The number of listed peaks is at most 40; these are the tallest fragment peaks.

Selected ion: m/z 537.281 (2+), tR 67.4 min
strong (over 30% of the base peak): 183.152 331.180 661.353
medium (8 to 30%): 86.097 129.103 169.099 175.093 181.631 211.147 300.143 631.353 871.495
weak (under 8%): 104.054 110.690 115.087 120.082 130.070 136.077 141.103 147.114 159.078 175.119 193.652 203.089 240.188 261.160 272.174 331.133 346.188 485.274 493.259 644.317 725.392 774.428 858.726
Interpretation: MAPIPAFGGGR [0.99]
Theoretical neutral mass: 1072.5488 Da; Explained intensity: 78%; Backbone bonds with an ion: 6 of 10; From protein: Small ribosomal subunit protein eS17z (RPS17A, P49205); Protein positions: 126-136; Species: Arabidopsis thaliana; Order taken from the database: M1-A2, P5-A6
Assigned peaks:
y1 +R	175.119
y4 +GGG	346.188
y5 +F	493.259
y7 +PA	661.353
y7++	331.180
y8 +I	774.428
y9 +P	871.495
b2 +MA	203.089
b3 +P	300.143
y7-NH3	644.317
a2	175.093
int. AP-CO	141.103
int. AP	169.099
int. PI-CO	183.152
int. PI	211.147
imm. L/I	86.097
imm. M	104.054
imm. F	120.082

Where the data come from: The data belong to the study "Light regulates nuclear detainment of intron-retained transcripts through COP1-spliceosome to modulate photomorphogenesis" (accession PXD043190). The sample analysed here came from Arabidopsis thaliana. The sample: genotype: DCS1 overexpression (YFP tag); treatment: immunoprecipitation bait DCS1 (YFP tag). Digestion protease: trypsin. Instrument: Orbitrap Fusion (fragmentation by HCD).